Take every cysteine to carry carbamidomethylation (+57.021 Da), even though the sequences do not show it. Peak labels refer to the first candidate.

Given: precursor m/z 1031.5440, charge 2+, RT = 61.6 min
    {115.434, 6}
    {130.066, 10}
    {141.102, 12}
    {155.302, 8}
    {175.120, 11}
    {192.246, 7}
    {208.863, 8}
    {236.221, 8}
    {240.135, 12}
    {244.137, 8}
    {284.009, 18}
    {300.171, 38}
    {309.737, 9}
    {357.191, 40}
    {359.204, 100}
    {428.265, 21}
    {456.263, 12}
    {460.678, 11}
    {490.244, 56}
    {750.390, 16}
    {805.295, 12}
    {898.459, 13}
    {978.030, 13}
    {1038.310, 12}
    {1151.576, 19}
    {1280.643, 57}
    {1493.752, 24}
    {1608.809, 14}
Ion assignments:
y1: 175.12
y2-H2O: 244.14
b2: 300.17
b3: 357.19
y3: 359.20
a4: 428.27
b4: 456.26
y4: 490.24
y6: 750.39
y10: 1151.58
y11: 1280.64
y13: 1493.75
ID: LWGVINVEQSSVFLMPSR [99%]
Modified residues: none | Calculated mass: 2061.0717 Da | Mass error: +0.8 ppm | Share of listed intensity explained: 70% | Cleavages seen: 10 of 17 | Source protein: Integrin beta-1-binding protein 2 (ITGB1BP2, Q9UKP3) | Location: 270-287 | Protein's organism: Homo sapiens | Order taken from the database: L1-W2, N6-V7, Q9-V12, F13-L14, P16-S17

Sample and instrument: The sample was sourced from Homo sapiens. The proteins had been digested by trypsin. Fragmentation: HCD.